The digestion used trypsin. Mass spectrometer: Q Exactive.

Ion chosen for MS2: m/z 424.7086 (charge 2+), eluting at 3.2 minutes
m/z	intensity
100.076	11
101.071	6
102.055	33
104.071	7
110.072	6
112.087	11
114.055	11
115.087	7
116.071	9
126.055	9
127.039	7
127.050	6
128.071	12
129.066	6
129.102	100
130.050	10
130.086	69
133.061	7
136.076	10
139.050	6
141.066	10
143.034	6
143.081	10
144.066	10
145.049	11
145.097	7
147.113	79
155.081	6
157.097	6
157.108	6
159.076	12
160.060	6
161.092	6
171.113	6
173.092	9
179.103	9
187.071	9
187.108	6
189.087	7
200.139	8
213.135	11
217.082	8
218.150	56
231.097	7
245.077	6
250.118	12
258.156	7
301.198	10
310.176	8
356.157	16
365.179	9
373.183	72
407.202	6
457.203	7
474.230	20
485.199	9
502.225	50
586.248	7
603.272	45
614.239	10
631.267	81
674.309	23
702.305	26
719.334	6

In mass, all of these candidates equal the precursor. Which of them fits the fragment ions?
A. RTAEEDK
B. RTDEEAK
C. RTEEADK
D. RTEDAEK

Pick B, RTDEEAK. Matches among the b and y ions: 3 for A, 7 for B, 3 for C and 4 for D.

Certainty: fairly confident
Matched peaks:
102.055 imm(E)
112.087 imm(R-NH3)
129.102 y1-H2O+
130.086 y1-NH3+
147.113 y1+
189.087 internal TD-CO
200.139 y2-H2O+
217.082 internal TD
218.150 y2+
245.077 internal DE
258.156 b2+
356.157 b3-NH3+
373.183 b3+
474.230 a4+
485.199 b4-NH3+
502.225 b4+
603.272 a5+
614.239 b5-NH3+
631.267 b5+
674.309 a6+
702.305 b6+